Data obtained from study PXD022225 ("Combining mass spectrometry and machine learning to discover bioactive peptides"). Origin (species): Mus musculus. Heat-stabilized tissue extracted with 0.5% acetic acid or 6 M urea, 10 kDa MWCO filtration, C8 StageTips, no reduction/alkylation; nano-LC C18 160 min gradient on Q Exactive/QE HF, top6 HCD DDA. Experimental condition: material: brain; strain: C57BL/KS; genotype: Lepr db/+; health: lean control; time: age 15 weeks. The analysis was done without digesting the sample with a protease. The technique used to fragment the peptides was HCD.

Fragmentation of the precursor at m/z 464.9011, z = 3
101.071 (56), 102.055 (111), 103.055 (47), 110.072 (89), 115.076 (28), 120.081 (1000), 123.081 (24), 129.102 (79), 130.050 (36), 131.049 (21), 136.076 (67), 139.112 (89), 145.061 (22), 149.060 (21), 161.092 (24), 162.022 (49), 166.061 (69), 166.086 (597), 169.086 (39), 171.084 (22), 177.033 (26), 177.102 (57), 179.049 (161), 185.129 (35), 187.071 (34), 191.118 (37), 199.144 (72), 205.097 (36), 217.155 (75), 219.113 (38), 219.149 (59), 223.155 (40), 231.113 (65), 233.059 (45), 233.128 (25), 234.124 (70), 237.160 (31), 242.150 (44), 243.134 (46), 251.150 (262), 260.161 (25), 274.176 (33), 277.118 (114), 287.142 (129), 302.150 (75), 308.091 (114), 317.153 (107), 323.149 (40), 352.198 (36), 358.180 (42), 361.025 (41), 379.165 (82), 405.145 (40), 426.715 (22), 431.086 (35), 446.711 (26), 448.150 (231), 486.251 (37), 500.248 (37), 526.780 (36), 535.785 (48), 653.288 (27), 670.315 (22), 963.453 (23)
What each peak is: y1 (166.086), b2 (251.150), b3 (352.198), b6 (653.288), b8++ (426.715), b9++ (500.248), y2-H2O (277.118), a2 (223.155), int(EG) (187.071), int(AF-CO) (191.118), int(AF) (219.113), immonium E (102.055), immonium H (110.072), immonium F (120.081)
Top candidate: LHTEGDKAFVEF
ID confidence: 99%
Modifications: none; Formula: C64H93N15O20; Calculated monoisotopic mass: 1391.6721 Da; Matched intensity: 47%; From protein: Complement component 1 Q subcomponent-binding protein, mitochondrial (C1qbp, O35658); Protein positions: 71-82; Precursor neutral mass: 1391.681 Da